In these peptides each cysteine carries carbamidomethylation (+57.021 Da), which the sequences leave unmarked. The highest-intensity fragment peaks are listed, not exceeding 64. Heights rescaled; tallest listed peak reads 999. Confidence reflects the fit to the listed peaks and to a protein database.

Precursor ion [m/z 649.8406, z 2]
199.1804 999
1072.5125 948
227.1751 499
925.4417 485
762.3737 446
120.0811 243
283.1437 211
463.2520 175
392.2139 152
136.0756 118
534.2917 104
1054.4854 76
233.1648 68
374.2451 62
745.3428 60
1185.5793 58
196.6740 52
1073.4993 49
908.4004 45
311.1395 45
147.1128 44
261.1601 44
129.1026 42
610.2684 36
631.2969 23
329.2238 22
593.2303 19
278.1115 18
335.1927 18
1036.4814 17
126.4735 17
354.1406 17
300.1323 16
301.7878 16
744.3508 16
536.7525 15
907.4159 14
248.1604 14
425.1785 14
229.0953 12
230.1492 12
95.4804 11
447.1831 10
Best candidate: IIFYNNAAGSTK
P(correct): 99%
Other contenders: -
Modifications: none
Theoretical neutral mass: 1297.6667 Da
Error: -0.0 ppm
Matched intensity: 95%
Bonds covered: 10 of 11
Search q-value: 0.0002
Species: Sordaria macrospora
Observed mass: 1297.667 Da
Annotated peaks:
199.1804 999 a2
1072.5125 948 y10
227.1751 499 b2
925.4417 485 y9
762.3737 446 y8
120.0811 243 F immonium
283.1437 211 int(FY-CO)
463.2520 175 y5
392.2139 152 y4
136.0756 118 Y immonium
534.2917 104 y6
1054.4854 76 y10-H2O
233.1648 68 int(IF-CO)
374.2451 62 b3
745.3428 60 y8-NH3
1185.5793 58 y11
196.6740 52 ?
1073.4993 49 ?
908.4004 45 y9-NH3
311.1395 45 int(FY)
147.1128 44 y1
261.1601 44 int(IF)
129.1026 42 y1-H2O
610.2684 36 ?
631.2969 23 y7-NH3
329.2238 22 ?
593.2303 19 ?
278.1115 18 int(YN)
335.1927 18 y3
1036.4814 17 ?
126.4735 17 ?
354.1406 17 ?
300.1323 16 int(NNA)
301.7878 16 ?
744.3508 16 ?
536.7525 15 y10^2
907.4159 14 y9-H2O
248.1604 14 y2
425.1785 14 int(FYN)
229.0953 12 int(NN)
230.1492 12 y2-H2O
95.4804 11 ?
447.1831 10 ?

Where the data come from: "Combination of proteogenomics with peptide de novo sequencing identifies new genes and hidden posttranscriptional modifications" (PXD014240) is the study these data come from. Organism: Sordaria macrospora. Cleavage enzyme: trypsin.